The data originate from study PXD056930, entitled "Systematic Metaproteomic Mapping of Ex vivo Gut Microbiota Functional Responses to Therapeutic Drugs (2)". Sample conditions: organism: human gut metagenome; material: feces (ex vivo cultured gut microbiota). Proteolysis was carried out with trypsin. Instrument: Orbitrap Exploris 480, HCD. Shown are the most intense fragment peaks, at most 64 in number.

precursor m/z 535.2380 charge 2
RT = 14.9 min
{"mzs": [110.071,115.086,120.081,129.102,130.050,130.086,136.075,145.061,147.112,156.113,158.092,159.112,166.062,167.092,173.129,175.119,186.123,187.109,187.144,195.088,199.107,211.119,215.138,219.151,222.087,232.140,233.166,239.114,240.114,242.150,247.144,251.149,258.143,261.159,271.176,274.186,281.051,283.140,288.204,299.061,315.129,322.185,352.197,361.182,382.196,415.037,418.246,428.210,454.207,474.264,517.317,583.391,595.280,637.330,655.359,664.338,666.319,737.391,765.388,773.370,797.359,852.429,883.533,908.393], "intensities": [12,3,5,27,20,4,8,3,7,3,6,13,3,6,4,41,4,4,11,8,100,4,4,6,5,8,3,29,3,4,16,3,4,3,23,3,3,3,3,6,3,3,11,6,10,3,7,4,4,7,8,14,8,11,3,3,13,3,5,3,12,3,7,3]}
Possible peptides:
#1 GSQC[+57.0215]YIEGR | 0.99
Molecular formula: C43H68N14O16S
Mass error: -4.1 ppm
Explained intensity: 19%
Backbone bonds with an ion: 7 of 8
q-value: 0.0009
Measured neutral mass: 1068.461 Da
Residues the ladder does not order: G1-S2
Annotation: Imm-Y = 136.08, b2 = 145.06, y1-17 = 158.09, y1 = 175.12, y2 = 232.14, y3 = 361.18, y7-18^2 = 454.21, y4 = 474.26, y5 = 637.33, y6 = 797.36, y7-17 = 908.39